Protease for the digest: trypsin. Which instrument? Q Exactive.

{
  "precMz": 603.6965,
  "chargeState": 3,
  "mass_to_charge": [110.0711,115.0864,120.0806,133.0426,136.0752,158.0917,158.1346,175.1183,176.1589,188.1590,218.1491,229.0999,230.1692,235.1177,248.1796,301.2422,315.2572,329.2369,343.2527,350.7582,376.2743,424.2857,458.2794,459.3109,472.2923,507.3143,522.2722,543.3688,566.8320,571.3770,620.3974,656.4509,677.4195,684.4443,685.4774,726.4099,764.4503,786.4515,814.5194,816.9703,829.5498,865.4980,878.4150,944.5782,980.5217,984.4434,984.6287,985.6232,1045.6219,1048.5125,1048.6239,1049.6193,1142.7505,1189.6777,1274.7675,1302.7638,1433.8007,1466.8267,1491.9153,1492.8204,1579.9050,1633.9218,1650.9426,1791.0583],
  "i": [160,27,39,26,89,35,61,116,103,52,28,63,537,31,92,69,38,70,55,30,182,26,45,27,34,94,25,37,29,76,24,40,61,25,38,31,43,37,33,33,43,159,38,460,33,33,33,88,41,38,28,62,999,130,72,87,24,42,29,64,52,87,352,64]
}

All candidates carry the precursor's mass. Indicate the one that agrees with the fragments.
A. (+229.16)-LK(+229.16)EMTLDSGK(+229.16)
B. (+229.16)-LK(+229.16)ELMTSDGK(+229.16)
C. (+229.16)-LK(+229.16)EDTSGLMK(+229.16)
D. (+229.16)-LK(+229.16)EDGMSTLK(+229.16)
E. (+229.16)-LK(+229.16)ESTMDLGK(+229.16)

C, i.e. (+229.16)-LK(+229.16)EDTSGLMK(+229.16). Matched b and y ions per candidate: 7 for A, 7 for B, 17 for C, 10 for D and 7 for E.

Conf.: 99%
Interpreted peaks:
| m/z | ion |
|---|---|
| 376.27 | y1 |
| 507.31 | y2 |
| 620.40 | y3 |
| 677.42 | y4 |
| 764.45 | y5 |
| 865.50 | y6 |
| 980.52 | y7 |
| 1466.83 | y9 |
| 343.25 | b1 |
| 350.76 | b2(2+) |
| 829.55 | b3 |
| 944.58 | b4 |
| 1045.62 | b5 |
| 566.83 | b6(2+) |
| 1189.68 | b7 |
| 1302.76 | b8 |
| 1433.80 | b9 |
| 315.26 | a1 |
| 1274.77 | a8 |
| 230.17 | cleaved tag |